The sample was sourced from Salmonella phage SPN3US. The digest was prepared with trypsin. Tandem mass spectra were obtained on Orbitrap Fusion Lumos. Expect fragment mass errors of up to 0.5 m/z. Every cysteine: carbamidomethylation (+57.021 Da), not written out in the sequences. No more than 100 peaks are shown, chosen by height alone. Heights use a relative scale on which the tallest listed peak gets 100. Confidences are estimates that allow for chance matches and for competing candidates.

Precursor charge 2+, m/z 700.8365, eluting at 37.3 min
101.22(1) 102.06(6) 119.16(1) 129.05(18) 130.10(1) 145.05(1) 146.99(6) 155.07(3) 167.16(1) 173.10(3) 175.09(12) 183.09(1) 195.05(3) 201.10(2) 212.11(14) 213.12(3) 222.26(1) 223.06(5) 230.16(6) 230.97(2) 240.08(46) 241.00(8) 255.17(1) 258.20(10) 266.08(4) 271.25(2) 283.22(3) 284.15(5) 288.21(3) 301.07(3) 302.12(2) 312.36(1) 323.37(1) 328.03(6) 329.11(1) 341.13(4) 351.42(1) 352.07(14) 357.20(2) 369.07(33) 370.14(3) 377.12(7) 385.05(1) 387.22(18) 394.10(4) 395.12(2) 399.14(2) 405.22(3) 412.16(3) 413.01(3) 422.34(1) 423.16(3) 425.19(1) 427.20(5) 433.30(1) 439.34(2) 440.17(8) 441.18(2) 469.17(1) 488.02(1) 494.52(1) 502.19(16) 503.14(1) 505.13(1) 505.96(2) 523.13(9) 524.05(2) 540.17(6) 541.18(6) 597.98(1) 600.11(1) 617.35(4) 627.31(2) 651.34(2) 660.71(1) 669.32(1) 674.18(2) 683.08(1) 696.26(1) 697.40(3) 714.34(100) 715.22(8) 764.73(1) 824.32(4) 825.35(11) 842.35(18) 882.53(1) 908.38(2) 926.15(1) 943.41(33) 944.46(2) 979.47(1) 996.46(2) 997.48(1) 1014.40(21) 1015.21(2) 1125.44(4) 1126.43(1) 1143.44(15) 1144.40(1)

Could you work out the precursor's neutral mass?
1399.658 Da [(m/z − 1.00728) × 2].

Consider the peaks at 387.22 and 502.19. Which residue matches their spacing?
The spacing of 114.97 matches aspartate (D), whose residue mass is 115.03.

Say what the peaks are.
175.09 y1+ +R, 288.21 y2+ +I, 387.22 y3+ +V, 502.19 y4+ +D, 617.35 y5+ +D, 714.34 y6+ +P, 842.35 y7+ +Q, 943.41 y8+ +T, 1143.44 y10+ +EA, 258.20 b2+ +EQ, 697.40 y6-NH3+, 824.32 y7-H2O+, 825.35 y7-NH3+, 1125.44 y10-H2O+, 240.08 b2-H2O+, 369.07 b3-H2O+, 440.17 b4-H2O+, 541.18 b5-H2O+, 102.06 a1+, 230.16 a2+, 1014.40 b9+ or y9+, 503.14 y4+ isotope, 715.22 y6+ isotope, 944.46 y8+ isotope, 1126.43 y10-H2O+ isotope, 1144.40 y10+ isotope

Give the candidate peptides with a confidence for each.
{"EQEATQPDDVIR": "almost certain, 99%"}

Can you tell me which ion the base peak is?
m/z 714.34: y6+, the last 6 residues (PDDVIR), charge 1+.

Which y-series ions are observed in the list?
y1, y2, y3, y4, y5, y6, y7, y8 and y10.